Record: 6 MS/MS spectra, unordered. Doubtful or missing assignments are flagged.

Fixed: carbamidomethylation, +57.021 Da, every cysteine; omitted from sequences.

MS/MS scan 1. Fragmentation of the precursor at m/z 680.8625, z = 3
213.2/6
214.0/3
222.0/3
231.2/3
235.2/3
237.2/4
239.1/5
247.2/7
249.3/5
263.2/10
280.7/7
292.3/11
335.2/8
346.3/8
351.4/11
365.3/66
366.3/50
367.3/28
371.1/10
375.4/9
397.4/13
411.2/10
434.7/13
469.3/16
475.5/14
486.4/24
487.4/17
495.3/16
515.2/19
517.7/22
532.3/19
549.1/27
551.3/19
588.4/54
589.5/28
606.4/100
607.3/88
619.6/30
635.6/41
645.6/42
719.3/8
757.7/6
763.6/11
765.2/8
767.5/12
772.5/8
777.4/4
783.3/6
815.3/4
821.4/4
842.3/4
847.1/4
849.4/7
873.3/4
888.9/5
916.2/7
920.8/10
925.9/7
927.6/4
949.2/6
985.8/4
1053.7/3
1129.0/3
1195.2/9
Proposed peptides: no reliable match

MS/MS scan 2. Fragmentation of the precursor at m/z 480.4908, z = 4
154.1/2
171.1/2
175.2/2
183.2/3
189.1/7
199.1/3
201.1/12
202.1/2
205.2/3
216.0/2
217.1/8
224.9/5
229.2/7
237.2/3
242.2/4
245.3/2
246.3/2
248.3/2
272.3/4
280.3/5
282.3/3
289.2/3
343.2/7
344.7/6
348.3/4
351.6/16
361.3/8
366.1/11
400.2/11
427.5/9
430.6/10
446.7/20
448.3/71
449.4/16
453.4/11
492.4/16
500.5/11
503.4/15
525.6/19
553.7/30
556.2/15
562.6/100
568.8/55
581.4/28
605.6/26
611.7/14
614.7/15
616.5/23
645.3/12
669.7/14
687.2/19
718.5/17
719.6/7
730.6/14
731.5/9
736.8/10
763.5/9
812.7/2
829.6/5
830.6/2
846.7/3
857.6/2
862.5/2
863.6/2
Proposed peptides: none found

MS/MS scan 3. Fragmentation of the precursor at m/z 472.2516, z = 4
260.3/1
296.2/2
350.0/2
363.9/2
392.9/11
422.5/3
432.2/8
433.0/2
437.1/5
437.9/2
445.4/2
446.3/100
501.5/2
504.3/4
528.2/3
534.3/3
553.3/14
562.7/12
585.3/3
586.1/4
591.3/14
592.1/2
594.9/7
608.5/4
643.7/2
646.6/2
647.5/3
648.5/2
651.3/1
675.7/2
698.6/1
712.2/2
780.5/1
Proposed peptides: no confident match

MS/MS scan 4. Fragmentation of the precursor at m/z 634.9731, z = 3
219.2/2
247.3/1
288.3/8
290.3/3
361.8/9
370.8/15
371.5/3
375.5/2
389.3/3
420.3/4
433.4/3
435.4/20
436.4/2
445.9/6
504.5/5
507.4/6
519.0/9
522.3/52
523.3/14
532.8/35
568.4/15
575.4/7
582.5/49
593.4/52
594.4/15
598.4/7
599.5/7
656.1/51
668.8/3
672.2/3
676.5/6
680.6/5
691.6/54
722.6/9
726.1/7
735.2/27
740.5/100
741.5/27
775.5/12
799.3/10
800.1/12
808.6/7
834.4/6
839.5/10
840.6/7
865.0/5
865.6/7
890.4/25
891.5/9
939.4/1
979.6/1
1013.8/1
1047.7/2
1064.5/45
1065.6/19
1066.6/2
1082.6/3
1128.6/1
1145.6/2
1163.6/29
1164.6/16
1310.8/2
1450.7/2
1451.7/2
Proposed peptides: unknown

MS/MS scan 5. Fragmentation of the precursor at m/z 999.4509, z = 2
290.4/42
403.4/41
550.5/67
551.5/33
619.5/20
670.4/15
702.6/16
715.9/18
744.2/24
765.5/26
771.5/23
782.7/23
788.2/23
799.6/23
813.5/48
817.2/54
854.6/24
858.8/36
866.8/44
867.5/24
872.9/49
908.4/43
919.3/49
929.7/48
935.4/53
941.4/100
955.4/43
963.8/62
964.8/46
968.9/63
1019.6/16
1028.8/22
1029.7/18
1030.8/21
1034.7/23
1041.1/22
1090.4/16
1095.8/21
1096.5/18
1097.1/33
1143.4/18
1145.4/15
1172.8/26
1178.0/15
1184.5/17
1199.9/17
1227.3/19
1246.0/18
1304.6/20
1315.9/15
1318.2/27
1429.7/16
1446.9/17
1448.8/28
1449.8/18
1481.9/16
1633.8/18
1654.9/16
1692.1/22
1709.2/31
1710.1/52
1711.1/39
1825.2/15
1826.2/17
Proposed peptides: none found

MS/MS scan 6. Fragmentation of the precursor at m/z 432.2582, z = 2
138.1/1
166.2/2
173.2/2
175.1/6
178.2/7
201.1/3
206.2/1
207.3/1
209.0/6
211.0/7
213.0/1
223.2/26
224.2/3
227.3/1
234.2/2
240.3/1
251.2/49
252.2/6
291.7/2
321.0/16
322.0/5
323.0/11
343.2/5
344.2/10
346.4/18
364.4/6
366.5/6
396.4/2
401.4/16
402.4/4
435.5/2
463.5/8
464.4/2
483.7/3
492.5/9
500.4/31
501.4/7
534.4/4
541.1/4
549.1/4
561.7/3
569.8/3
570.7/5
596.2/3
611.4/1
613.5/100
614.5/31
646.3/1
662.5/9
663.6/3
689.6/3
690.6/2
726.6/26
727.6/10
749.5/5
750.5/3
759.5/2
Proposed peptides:
1. HLLVPER (0.85)
2. something else (0.15)
Share of listed intensity explained: 67%
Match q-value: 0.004
Explained peaks: y1 = 175.1, y3 = 401.4, y4 = 500.4, y5 = 613.5, y6 = 726.6, b2 = 251.2, b3 = 364.4, b4 = 463.5, b6 = 689.6, b3-H2O = 346.4, a2 = 223.2, y3+i = 402.4, b4+i = 464.4, y4+i = 501.4, y5+i = 614.5, y6+i = 727.6

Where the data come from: Organism: Homo sapiens. BioID proximity biotinylation was used to map the in-cell neighbours of the invadopodia protein Tks5 in MDA-MB-231 breast cancer cells seeded on gelatin. Biotinylated proteins captured from cells expressing full-length Tks5-BirA*, PX-domain-deleted Tks5-BirA* (short form, not localized to invadopodia) or BirA* alone were compared by label-free quantification, with biological duplicates each injected three times. The enzyme used for digestion was trypsin. Spectra from LTQ Orbitrap Velos. Fragment masses are of low resolution, good to about 0.5 m/z.